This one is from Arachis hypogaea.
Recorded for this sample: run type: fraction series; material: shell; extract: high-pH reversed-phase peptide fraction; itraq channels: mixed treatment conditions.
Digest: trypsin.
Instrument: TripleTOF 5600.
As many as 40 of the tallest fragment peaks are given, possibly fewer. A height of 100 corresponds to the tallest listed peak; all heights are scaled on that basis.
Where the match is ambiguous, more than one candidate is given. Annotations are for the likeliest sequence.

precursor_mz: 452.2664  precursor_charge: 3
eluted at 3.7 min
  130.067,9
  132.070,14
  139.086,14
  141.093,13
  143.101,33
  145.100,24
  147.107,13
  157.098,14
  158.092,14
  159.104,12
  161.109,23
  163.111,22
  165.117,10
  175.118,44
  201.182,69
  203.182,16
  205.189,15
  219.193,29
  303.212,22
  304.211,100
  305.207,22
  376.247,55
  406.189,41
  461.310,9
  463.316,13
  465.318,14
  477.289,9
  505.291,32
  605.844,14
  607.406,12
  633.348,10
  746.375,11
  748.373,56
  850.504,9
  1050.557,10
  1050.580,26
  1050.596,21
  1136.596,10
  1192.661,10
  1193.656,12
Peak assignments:
175.118 y1
304.211 y2 2+
850.504 y5
376.247 b1
505.291 b2
633.348 b4
748.373 b5
158.092 y1-NH3
305.207 cleaved tag
Hits: {"[+304.2054]-AQ[+0.9840]AGDK[+304.2054]R": "98%"}
Mods: an iTRAQ 8-plex tag on the N-terminus, deamidation on Q2 and an iTRAQ 8-plex tag on K6; Molecular formula: C43[13C]14H99N17[15N]2O18; Calculated mass: 1353.7826 Da; Bond coverage: 5 of 6